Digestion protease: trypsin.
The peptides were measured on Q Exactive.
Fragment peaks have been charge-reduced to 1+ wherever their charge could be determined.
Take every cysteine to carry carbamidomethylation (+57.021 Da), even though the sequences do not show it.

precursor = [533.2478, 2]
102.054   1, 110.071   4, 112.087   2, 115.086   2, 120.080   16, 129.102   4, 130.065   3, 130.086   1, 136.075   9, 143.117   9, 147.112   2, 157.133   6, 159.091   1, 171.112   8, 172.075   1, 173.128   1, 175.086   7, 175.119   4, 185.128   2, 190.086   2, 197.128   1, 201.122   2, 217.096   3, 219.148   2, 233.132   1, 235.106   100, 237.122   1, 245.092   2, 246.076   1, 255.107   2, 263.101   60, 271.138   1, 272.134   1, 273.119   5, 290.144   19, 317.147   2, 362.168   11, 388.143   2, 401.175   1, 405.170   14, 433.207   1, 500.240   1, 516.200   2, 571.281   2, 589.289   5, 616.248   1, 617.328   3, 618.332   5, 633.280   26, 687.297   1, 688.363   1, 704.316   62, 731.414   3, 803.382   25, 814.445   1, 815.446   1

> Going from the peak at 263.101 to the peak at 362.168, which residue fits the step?
The gap is 99.067, which matches valine (V), residue mass 99.068.

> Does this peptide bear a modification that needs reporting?
No reportable modification.

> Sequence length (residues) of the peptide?
Residues: 9.

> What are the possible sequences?
DFVAVEDRD
Confidence: 0.95

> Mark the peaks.
y2 = 290.144; y3 = 405.170; y5 = 633.280; y5^2 = 317.147; y6 = 704.316; y7 = 803.382; b2 = 263.101; b3 = 362.168; b4 = 433.207; y2-H2O = 272.134; y2-NH3 = 273.119; y3-NH3 = 388.143; y4-H2O = 516.200; y5-NH3 = 616.248; y6-NH3 = 687.297; b2-H2O = 245.092; a2 = 235.106; internal-VA-CO = 143.117; internal-VA = 171.112; internal-EDR = 401.175; internal-VEDR = 500.240; Imm-E = 102.054; Imm-R-NH3 = 112.087; Imm-F = 120.080

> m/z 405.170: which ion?
m/z 405.170: y3, the last 3 residues (DRD), charge 1+.

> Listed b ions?
b2, b3 and b4.

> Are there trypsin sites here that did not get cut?
Missed after R8; count 1.